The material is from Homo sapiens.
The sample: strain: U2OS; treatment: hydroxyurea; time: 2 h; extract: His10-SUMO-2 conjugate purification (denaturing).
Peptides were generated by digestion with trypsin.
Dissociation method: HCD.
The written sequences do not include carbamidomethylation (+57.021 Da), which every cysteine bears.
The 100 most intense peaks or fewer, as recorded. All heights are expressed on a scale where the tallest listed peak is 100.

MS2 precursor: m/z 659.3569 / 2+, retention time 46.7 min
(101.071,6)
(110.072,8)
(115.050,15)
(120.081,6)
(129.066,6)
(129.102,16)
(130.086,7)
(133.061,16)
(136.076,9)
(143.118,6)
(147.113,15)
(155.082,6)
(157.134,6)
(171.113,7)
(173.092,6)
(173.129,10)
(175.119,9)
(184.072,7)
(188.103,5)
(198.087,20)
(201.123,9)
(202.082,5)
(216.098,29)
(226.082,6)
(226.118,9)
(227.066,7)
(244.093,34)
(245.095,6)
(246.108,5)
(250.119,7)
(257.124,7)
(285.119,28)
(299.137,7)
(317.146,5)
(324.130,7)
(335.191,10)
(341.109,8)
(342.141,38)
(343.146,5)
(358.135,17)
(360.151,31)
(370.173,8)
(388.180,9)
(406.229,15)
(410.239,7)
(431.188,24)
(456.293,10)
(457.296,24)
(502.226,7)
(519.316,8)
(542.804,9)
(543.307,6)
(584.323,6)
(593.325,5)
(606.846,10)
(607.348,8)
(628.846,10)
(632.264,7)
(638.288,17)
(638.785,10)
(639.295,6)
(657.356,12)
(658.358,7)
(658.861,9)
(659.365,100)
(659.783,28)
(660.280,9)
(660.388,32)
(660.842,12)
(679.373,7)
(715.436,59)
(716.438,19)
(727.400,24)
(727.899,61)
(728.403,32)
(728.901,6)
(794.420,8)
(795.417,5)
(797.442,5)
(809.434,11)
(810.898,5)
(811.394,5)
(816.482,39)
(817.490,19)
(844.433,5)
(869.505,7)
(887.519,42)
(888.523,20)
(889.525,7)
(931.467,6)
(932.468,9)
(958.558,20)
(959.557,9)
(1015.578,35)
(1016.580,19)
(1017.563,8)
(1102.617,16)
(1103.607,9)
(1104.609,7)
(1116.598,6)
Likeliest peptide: (+43.01)-ATSGAATPVIASTK
Certainty: confident
Elemental formula: C55H96N16O21
Monoisotopic mass: 1316.6936 Da
Precursor mass error: +4.3 ppm
Bond coverage: 11 of 13
Protein: Zinc finger protein basonuclin-2 (BNC2, Q6ZN30)
Residues the ladder does not order: P8-V9, S12-T13
Peak annotations: [(147.11, "y1"), (335.19, "y3"), (406.23, "y4"), (519.32, "y5"), (715.44, "y7"), (816.48, "y8"), (887.52, "y9"), (958.56, "y10"), (1015.58, "y11"), (1102.62, "y12"), (115.05, "b1"), (216.10, "b2"), (360.15, "b4"), (431.19, "b5"), (502.23, "b6"), (129.10, "y1-H2O"), (130.09, "y1-NH3"), (869.51, "y9-H2O"), (542.80, "y12-H2O++"), (593.33, "y13-H2O++"), (198.09, "b2-H2O"), (285.12, "b3-H2O"), (342.14, "b4-H2O"), (188.10, "a2"), (101.07, "internal-GA-CO"), (129.07, "internal-GA"), (155.08, "internal-AT-H2O"), (173.09, "internal-AT"), (246.11, "internal-TSG"), (317.15, "internal-TSGA"), (343.15, "b4-H2O isotope"), (543.31, "y12-H2O++ isotope"), (716.44, "y7 isotope"), (817.49, "y8 isotope"), (888.52, "y9 isotope"), (889.53, "y9 2nd isotope"), (959.56, "y10 isotope"), (1016.58, "y11 isotope")]